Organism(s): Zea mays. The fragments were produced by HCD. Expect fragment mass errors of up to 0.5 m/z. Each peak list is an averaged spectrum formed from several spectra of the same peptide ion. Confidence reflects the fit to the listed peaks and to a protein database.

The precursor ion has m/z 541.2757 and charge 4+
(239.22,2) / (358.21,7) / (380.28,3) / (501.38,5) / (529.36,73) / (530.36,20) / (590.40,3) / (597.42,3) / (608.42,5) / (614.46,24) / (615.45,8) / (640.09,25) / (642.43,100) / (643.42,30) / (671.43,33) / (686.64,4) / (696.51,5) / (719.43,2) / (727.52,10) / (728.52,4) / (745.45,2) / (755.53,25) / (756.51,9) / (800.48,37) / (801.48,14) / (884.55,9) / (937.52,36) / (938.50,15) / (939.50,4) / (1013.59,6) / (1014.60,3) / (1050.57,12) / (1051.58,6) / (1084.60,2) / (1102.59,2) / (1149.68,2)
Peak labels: 671.43 = y5+, 800.48 = y6+, 937.52 = y7+, 1050.57 = y8+, 1149.68 = y9+, 640.09 = y10++, 529.36 = b4+, 642.43 = b5+, 755.53 = b6+, 884.55 = b7+, 1013.59 = b8+, 501.38 = a4+, 614.46 = a5+, 727.52 = a6+, 530.36 = b4+ M+1, 643.42 = b5+ M+1, 756.51 = b6+ M+1, 801.48 = y6+ M+1, 938.50 = y7+ M+1, 1014.60 = b8+ M+1, 1051.58 = y8+ M+1
Putative peptide: RWDALLEEVIHEHVEMR
How sure: 0.99
Formula: C95H148N28O28S
Theoretical neutral mass: 2161.0739 Da
Intensity explained: 90%
Protein match: Cytochrome P450 71C3 (CYP71C3, P93703)
Location: 273-289
Order not fixed by the main ion series: R1-A4, H13-R17